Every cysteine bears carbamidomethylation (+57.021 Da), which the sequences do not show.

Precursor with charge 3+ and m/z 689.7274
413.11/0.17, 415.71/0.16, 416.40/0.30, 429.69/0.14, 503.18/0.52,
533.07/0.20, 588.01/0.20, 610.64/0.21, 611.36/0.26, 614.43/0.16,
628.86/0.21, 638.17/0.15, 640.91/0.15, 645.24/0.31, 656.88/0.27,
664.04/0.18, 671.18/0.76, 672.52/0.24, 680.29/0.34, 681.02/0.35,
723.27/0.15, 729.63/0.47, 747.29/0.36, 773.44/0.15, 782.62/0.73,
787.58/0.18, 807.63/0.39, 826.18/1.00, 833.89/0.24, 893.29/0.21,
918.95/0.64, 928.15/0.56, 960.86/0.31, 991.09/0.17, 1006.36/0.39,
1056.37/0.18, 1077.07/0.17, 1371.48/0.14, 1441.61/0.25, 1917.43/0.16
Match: VLGLGVALGLLAGCQAASPATK (confidence 90%)
Formula: C91H159N25O27S
Monoisotopic mass: 2066.1558 Da
Precursor mass error: +2.2 ppm
Bonds covered: 11 of 21
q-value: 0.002
Protein: Prophage P2a protein 59 extracellular polysaccharide deacetylase, lipid-anchored (lp_2397, F9UQT8)
Location: 9-30
Termini: one end was not made by the enzyme
Explained peaks: 416.40 [y4]; 503.18 [y5]; 588.01 [y12++]; 645.24 [y7]; 664.04 [y14-H2O++]; 672.52 [y14++]; 723.27 [b8]; 729.63 [y15++]; 747.29 [b16++]; 773.44 [y8]; 782.62 [b17++]; 826.18 [b18++]; 833.89 [y18-H2O++]; 893.29 [b10]; 918.95 [y20-H2O++]; 928.15 [y20++]; 960.86 [b21++]; 1006.36 [b11]

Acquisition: The sample was taken from Lactiplantibacillus plantarum WCFS1. Proteins were digested with trypsin. MS/MS on LTQ Orbitrap, fragmentation by CID. The fragment scans are low resolution (about ±0.5 m/z).